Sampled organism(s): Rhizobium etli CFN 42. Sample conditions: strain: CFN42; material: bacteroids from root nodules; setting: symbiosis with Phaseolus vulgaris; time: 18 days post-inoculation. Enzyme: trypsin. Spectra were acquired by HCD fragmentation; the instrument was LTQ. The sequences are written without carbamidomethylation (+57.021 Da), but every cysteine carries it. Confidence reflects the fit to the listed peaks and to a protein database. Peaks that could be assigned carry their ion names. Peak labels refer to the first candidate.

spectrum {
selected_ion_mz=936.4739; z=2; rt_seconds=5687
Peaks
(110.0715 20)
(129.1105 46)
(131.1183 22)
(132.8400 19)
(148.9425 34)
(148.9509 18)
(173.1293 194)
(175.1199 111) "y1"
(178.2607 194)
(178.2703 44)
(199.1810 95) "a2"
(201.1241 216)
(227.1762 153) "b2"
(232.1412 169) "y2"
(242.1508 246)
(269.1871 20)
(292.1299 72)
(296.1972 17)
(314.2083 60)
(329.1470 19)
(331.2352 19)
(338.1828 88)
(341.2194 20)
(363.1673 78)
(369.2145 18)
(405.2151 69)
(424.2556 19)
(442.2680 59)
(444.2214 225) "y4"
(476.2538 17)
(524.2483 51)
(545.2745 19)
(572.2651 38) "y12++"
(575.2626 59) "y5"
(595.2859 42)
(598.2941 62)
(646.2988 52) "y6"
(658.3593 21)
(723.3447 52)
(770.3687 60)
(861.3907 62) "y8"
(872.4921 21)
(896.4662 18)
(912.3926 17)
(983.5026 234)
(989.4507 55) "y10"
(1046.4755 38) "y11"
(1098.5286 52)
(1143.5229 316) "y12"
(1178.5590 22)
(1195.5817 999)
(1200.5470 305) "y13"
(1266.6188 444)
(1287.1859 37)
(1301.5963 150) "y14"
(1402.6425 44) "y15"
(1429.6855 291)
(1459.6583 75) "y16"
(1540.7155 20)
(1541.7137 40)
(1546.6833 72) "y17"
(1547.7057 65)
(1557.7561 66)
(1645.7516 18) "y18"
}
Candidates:
1. LLVSGTTGPGGASQAMPDGR, 0.99
Mods: none; Formula: C77H130N24O28S; Calculated mass: 1870.9207 Da; Explained intensity: 32%; Species: Rhizobium etli; Measured neutral mass: 1870.933 Da; Order not fixed by the main ion series: G11-A12, S13-Q14, P17-D18